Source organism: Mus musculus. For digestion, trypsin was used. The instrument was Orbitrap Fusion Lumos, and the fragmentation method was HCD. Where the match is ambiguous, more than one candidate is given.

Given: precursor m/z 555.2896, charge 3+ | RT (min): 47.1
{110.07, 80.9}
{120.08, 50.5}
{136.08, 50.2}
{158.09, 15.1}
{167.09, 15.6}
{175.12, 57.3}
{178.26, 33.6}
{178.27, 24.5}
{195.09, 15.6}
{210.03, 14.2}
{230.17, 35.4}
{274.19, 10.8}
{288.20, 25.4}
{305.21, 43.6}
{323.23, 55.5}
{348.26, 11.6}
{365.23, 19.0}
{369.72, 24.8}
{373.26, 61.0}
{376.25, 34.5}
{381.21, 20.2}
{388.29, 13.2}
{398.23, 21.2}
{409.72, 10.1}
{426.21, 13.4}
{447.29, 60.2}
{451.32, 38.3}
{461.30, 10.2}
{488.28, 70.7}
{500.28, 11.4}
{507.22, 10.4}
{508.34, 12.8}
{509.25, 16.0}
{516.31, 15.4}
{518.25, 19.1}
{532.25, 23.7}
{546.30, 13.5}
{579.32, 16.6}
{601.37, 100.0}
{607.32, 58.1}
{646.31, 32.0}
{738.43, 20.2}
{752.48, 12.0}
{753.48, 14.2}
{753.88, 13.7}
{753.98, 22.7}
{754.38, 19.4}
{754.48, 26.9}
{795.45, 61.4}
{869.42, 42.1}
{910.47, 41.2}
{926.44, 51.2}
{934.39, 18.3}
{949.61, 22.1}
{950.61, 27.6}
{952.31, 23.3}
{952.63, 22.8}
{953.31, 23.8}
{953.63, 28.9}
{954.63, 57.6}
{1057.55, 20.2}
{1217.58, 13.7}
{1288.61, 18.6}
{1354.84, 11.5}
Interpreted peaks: immonium H 110.07, immonium F 120.08, y1-17 158.09, internal GH-28 167.09, y1 175.12, internal GH 195.09, y2 274.19, intact tag 305.21, a1 348.26, y6^2+ 369.72, y3 373.26, b1 376.25, y7^2+ 398.23, b2 447.29, y4 488.28, b7^2+ 532.25, a3 579.32, y5 601.37, b3 607.32, b9^2+ 646.31, y6 738.43, b4 754.38, y7 795.45, b5 869.42, y8 910.47, b6 926.44, y9 1057.55, y10 1217.58, y11 1288.61
Proposed peptide: [+304.2071]-AAC[+57.0215]FDGHLDVVR (almost certain)
Mods: a TMTpro tag on the N-terminus and carbamidomethylation on C3 | Formula: C66[13C]7H115N19[15N]2O21S | Matched intensity: 58% | Cleavages seen: 11 of 11 | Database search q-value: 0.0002